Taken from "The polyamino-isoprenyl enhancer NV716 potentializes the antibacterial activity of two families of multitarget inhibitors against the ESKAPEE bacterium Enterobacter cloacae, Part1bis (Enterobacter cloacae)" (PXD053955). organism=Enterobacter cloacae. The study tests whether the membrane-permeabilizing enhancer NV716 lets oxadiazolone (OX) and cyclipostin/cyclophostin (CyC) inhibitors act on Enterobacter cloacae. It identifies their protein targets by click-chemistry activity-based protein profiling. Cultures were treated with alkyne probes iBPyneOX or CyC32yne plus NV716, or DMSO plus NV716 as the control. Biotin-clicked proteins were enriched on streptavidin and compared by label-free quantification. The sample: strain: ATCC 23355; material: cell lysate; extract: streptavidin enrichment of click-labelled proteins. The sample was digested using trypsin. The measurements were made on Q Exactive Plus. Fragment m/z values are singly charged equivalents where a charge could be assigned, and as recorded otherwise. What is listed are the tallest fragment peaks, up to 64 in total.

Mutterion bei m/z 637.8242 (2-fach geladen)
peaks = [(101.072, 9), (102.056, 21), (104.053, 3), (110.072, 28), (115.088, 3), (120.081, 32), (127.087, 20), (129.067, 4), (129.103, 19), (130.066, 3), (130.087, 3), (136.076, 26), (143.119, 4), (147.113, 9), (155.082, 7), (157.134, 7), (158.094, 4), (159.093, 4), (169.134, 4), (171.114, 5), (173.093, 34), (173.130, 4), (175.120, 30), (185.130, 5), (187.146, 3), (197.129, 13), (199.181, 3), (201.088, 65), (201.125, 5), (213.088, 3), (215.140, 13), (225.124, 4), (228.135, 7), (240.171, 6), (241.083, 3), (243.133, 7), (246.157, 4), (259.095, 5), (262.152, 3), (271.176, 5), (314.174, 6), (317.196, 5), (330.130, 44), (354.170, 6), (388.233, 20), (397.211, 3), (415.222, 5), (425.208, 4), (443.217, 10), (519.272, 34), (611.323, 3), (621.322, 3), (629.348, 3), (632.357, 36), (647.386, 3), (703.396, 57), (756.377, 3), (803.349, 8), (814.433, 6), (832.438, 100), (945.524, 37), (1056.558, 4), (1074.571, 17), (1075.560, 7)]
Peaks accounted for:
m/z 175.120: y1 +R
m/z 246.157: y2 +A
m/z 317.196: y3 +A
m/z 388.233: y4 +A
m/z 519.272: y5 +M
m/z 632.357: y6 +L
m/z 703.396: y7 +A
m/z 832.438: y8 +E
m/z 945.524: y9 +I
m/z 1074.571: y10 +E
m/z 201.088: b2 +AE
m/z 330.130: b3 +E
m/z 443.217: b4 +I
m/z 756.377: b7 +EAL
m/z 158.094: y1-NH3
m/z 814.433: y8-H2O
m/z 1056.558: y10-H2O
m/z 425.208: b4-H2O
m/z 173.093: a2
m/z 415.222: a4
m/z 157.134: int(AL-CO)
m/z 185.130: int(AL)
m/z 215.140: int(EI-CO)
m/z 225.124: int(EI-H2O)
m/z 241.083: int(EE-H2O)
m/z 243.133: int(EI)
m/z 259.095: int(EE)
m/z 314.174: int(IEA)
m/z 102.056: imm(E)
m/z 104.053: imm(M)
Peptide call: AEEIEALMAAAR (high)
Elemental formula: C53H91N15O19S | Monoisotopic mass: 1273.6336 Da | Error: +0.2 ppm | Share of listed intensity explained: 69% | Protein match: Xaa-Pro aminopeptidase (pepP, A0A7H8ULE0) | Organism: Enterobacter cloacae